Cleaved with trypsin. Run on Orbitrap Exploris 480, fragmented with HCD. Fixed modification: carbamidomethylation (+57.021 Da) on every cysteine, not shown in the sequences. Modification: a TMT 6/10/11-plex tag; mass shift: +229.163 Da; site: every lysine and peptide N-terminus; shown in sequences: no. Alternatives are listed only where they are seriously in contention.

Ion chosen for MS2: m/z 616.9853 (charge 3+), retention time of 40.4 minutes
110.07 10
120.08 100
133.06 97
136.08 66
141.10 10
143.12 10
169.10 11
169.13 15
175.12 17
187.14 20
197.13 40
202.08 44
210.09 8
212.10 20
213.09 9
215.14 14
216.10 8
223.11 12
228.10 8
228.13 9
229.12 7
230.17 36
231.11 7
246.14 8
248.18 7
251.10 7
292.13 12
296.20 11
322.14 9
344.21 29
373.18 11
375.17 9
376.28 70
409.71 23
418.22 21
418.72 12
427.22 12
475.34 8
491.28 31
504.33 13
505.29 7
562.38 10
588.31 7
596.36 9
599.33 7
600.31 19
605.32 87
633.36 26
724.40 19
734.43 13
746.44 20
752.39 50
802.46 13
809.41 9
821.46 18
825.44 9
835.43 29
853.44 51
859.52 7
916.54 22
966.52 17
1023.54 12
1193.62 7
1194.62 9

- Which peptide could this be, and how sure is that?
  NFNFTLGTSYQTLN (99%)

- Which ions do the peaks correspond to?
  120.08 imm F | 133.06 y1+ | 136.08 imm Y | 187.14 int TL-CO | 197.13 int TL-H2O | 215.14 int TL | 223.11 int SY-CO | 228.13 y2-H2O+ | 229.12 y2-NH3+ | 230.17 intact tag | 246.14 y2+ | 251.10 int SY | 292.13 int YQ | 344.21 b1+ | 491.28 b2+ | 605.32 b3+ | 724.40 a4+ | 752.39 b4+ | 825.44 a5+ | 835.43 b5-H2O+ | 853.44 b5+ | 966.52 b6+ | 1023.54 b7+ | 1193.62 b9-H2O+ | 1194.62 b9-H2O+ isotope

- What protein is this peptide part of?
  Outer membrane protein transport protein (OMPP1/FadL/TodX) (EU348_03500, A0A411DIS5, Chryseobacterium indologenes), residues 215 to 228.

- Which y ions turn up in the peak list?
  y1 and y2.